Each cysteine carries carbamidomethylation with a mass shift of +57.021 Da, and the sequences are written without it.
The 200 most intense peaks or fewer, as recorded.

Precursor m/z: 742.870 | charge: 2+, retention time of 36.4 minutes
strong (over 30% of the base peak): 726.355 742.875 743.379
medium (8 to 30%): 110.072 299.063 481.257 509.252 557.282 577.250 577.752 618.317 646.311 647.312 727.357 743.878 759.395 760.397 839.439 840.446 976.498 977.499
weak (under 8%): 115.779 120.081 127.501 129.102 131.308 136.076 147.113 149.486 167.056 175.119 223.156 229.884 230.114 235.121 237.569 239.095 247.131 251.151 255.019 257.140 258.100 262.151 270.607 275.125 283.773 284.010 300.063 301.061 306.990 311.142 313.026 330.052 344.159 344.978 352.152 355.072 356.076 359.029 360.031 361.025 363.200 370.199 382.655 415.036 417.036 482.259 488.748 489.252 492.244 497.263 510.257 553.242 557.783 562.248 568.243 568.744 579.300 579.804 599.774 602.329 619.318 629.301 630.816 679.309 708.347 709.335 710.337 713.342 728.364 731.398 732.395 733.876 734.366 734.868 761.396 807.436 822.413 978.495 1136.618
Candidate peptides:
1. [Gln->pyro-Glu]-QLFHHLPHETSR (high)
Calculated monoisotopic mass: 1483.7320 Da | Matched intensity: 85% | Neutral mass: 1483.725 Da
Peak identities: 743.379 precursor++ isotope, 742.875 precursor++, 726.355 y6+, 646.311 b5+, 743.878 precursor++ 2nd isotope, 839.439 y7+, 976.498 y8+, 759.395 b6+, 509.252 b4+, 727.357 y6+ isotope, 618.317 a5+, 977.499 y8+ isotope, 110.072 imm(H), 481.257 a4+, 647.312 b5+ isotope, 760.397 b6+ isotope, 557.282 y9++, 840.446 y7+ isotope, 734.366 precursor-NH3++, 363.200 y3+, 510.257 b4+ isotope, 733.876 precursor-H2O++, 557.783 y9++ isotope, 731.398 a6+, 488.748 y8++, 619.318 a5+ isotope, 728.364 y6+ 2nd isotope, 482.259 a4+ isotope, 492.244 y4+, 734.868 precursor-NH3++ isotope, 175.119 y1+, 275.125 HH internal, 732.395 a6+ isotope, 120.081 imm(F), 708.347 y6-H2O+, 629.301 y5+, 251.151 HL internal, 761.396 b6+ 2nd isotope, 489.252 y8++ isotope, 235.121 PH internal, 978.495 y8+ 2nd isotope, 822.413 y7-NH3+, 630.816 y10++, 262.151 y2+, 497.263 b8++, 223.156 HL-CO internal, 247.131 HH-CO internal

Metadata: Taxon: Homo sapiens. Cleavage enzyme: trypsin. Fragmentation | HCD.